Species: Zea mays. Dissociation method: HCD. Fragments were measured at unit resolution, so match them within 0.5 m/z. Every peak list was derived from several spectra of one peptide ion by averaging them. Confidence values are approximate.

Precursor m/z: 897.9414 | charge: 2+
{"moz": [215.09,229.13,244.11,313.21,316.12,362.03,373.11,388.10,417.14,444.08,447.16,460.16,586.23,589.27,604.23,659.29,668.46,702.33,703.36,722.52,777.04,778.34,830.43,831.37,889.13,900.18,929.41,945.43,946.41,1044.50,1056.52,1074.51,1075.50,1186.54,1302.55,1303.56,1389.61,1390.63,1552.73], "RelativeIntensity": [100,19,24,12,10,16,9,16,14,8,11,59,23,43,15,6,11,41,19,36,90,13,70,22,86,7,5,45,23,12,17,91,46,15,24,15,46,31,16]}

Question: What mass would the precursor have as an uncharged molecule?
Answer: Mass (neutral) 1793.868 Da, computed as (m/z − 1.00728) × 2.

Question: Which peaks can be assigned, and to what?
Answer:
  460.16 y4
  589.27 y5
  702.33 y6
  830.43 y7
  945.43 y8
  1074.51 y9
  1302.55 y11
  1389.61 y12
  1552.73 y13
  777.04 y13++
  668.46 b11++
  1056.52 y9-H2O
  388.10 b3-H2O
  604.23 b5-H2O
  659.29 b11-H2O++
  215.09 a2
  889.13 prec-H2O++
  831.37 y7 isotope
  946.41 y8 isotope
  1075.50 y9 isotope
  1303.56 y11 isotope
  1390.63 y12 isotope

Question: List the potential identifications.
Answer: ELYSEVEDKIEGIDR, probability 0.99

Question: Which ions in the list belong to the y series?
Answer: y4, y5, y6, y7, y8, y9, y11, y12 and y13.